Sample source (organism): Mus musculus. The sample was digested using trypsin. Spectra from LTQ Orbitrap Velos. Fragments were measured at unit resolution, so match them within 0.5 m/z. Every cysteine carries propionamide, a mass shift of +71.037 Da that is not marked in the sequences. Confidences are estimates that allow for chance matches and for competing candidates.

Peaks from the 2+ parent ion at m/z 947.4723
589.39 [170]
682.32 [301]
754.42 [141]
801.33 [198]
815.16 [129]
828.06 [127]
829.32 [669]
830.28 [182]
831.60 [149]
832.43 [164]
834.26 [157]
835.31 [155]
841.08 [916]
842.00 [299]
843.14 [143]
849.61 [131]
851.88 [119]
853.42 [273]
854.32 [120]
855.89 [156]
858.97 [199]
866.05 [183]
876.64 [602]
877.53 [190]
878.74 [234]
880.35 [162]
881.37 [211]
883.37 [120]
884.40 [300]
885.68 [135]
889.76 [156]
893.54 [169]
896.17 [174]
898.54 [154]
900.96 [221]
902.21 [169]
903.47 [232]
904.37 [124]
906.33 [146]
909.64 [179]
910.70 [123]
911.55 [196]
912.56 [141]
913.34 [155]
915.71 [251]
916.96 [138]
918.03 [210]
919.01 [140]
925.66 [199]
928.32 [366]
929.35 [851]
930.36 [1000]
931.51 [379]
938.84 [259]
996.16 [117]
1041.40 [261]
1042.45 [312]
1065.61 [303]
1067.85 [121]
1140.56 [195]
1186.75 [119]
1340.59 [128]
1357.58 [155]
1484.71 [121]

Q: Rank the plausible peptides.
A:
1) AAAPVQSEVLVM(ox)QSEYR: near certain

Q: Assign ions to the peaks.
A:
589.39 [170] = unassigned
682.32 [301] = y5
754.42 [141] = b8
801.33 [198] = unassigned
815.16 [129] = unassigned
828.06 [127] = unassigned
829.32 [669] = y6
830.28 [182] = y6 13C
831.60 [149] = unassigned
832.43 [164] = unassigned
834.26 [157] = unassigned
835.31 [155] = unassigned
841.08 [916] = y14^2+
842.00 [299] = unassigned
843.14 [143] = unassigned
849.61 [131] = unassigned
851.88 [119] = unassigned
853.42 [273] = b9
854.32 [120] = b9 13C
855.89 [156] = unassigned
858.97 [199] = unassigned
866.05 [183] = unassigned
876.64 [602] = y15^2+
877.53 [190] = unassigned
878.74 [234] = unassigned
880.35 [162] = unassigned
881.37 [211] = unassigned
883.37 [120] = unassigned
884.40 [300] = unassigned
885.68 [135] = unassigned
889.76 [156] = unassigned
893.54 [169] = unassigned
896.17 [174] = unassigned
898.54 [154] = unassigned
900.96 [221] = unassigned
902.21 [169] = unassigned
903.47 [232] = unassigned
904.37 [124] = unassigned
906.33 [146] = unassigned
909.64 [179] = unassigned
910.70 [123] = unassigned
911.55 [196] = unassigned
912.56 [141] = unassigned
913.34 [155] = unassigned
915.71 [251] = unassigned
916.96 [138] = unassigned
918.03 [210] = unassigned
919.01 [140] = unassigned
925.66 [199] = unassigned
928.32 [366] = y7
929.35 [851] = unassigned
930.36 [1000] = unassigned
931.51 [379] = unassigned
938.84 [259] = unassigned
996.16 [117] = unassigned
1041.40 [261] = y8
1042.45 [312] = unassigned
1065.61 [303] = b11
1067.85 [121] = unassigned
1140.56 [195] = y9
1186.75 [119] = unassigned
1340.59 [128] = b13
1357.58 [155] = unassigned
1484.71 [121] = y12